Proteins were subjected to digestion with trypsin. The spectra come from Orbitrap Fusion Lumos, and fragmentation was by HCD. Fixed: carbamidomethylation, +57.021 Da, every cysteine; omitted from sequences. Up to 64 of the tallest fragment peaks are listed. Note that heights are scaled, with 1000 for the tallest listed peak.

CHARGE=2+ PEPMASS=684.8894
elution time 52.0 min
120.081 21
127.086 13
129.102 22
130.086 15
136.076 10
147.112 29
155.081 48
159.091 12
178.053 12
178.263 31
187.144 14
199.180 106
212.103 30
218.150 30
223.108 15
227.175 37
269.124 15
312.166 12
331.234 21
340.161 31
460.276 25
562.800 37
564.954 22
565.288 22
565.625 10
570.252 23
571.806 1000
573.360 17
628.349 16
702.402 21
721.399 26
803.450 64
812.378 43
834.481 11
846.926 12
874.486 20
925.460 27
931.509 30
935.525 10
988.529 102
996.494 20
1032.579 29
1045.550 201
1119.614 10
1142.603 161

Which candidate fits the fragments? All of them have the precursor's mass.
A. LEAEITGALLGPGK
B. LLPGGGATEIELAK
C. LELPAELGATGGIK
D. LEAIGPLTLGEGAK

Result: B, LLPGGGATEIELAK. b and y ions matched in the spectrum: 2 for A, 15 for B, 2 for C and 3 for D.

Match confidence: 99%
Peak assignments:
ion	m/z
y1	147.112
y2	218.150
y3	331.234
y4	460.276
y5	573.360
y6	702.402
y7	803.450
y8	874.486
y9	931.509
y10	988.529
y11	1045.550
y12	1142.603
y12^2	571.806
y13^2	628.349
b2	227.175
y1-18	129.102
y1-17	130.086
y12-18^2	562.800
a2	199.180
internal PG-28	127.086
internal PG	155.081
internal PGG	212.103
internal PGGG	269.124
internal PGGGA	340.161